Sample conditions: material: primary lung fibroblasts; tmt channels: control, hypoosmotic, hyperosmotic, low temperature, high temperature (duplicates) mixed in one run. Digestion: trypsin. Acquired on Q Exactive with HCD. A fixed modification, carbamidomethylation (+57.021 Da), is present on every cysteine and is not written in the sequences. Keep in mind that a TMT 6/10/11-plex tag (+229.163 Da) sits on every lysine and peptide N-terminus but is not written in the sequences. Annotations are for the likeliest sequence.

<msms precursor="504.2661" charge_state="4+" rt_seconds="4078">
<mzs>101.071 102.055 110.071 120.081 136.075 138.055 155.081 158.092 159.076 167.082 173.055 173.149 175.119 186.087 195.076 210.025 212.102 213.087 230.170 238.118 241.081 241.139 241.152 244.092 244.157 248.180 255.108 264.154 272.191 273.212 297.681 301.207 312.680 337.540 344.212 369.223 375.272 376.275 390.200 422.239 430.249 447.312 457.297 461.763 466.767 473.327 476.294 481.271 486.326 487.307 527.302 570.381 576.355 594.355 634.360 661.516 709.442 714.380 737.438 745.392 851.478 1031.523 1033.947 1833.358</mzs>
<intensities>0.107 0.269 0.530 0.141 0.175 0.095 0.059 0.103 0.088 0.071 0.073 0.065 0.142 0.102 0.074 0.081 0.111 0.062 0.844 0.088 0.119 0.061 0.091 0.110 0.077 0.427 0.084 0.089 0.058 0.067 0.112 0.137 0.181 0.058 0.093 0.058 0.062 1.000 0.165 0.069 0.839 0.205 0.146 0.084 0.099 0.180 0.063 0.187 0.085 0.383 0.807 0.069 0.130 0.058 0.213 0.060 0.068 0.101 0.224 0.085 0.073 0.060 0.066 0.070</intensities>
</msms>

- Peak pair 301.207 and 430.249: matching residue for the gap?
  Measured gap 129.042 versus residue mass 129.043: a match to glutamate (E).

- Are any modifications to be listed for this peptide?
  Nope.

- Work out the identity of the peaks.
  376.28 -> y1, 230.17 -> intact tag, 430.25 -> b2, 527.30 -> b3, 487.31 -> y2-H2O, 102.06 -> imm E, 737.44 -> b5, 634.36 -> y3, 301.21 -> b1, 244.09 -> AGD internal, 101.07 -> imm Q, 745.39 -> y4-NH3, 244.16 -> y2-H2O²⁺, 851.48 -> b6, 422.24 -> PPLN internal, 709.44 -> a5, 273.21 -> a1

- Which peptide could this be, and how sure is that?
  {"AEPPLNASAGDQEEK": 0.99}

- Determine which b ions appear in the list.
  b1, b2, b3, b5 and b6.

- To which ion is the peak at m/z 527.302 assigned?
  m/z 527.302: b3, the first 3 residues (AEP), charge 1+.

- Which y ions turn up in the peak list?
  y1 and y3.